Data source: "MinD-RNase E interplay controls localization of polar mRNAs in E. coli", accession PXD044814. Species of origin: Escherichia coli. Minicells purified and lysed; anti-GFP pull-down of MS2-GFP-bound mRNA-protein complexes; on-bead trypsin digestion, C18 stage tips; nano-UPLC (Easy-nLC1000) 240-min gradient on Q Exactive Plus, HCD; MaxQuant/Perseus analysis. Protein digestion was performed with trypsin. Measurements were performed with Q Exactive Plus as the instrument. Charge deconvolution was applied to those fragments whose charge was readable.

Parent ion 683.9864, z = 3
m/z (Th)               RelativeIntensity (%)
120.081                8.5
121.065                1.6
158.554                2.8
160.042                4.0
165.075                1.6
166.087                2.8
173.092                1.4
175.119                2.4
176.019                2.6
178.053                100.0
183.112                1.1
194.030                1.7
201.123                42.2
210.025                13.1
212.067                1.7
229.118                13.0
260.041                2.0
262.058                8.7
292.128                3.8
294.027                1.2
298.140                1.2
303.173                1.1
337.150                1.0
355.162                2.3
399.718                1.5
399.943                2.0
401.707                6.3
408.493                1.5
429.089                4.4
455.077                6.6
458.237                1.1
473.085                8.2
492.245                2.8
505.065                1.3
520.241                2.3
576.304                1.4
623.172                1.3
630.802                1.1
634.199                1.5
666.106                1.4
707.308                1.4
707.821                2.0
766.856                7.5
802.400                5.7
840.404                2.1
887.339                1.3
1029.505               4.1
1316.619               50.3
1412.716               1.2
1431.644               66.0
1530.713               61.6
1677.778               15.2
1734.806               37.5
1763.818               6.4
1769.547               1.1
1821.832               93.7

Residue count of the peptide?
The peptide has 19 residues.

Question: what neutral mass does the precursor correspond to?
From (m/z − 1.00728) × 3 we get 2048.937 Da.

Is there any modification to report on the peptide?
No, there is none to report.

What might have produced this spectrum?
DLSGFVDGTENPAGEETRR (prob. 99%)

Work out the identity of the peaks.
Imm-F 120.081; y1 175.119; a2 201.123; b2 229.118; internal SGF 292.128; b3-H2O 298.140; b4-H2O 355.162; y8(2+) 458.237; a5 492.245; b5 520.241; y9 1029.505; y12 1316.619; y13 1431.644; y14 1530.713; y15 1677.778; y16 1734.806; y17 1821.832